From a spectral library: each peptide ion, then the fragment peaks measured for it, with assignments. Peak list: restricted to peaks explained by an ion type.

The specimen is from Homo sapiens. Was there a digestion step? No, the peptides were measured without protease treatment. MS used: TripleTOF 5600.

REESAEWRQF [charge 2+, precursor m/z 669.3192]
1337.622:100 prec; 1172.523:3 b9
1052.490:1 y8; 1044.480:5 b8
923.449:2 y7; 905.413:2 y7-H2O
836.389:1 y6; 702.315:7 b6
685.277:4 b6-NH3; 660.803:8 prec-NH3²⁺
636.321:5 y4; 573.263:2 b5
545.264:3 a5; 415.200:2 b3
398.165:1 b3-NH3; 286.149:2 b2
159.094:1 Imm-W; 112.086:1 Imm-R-NH3
Chance of being right: 0.99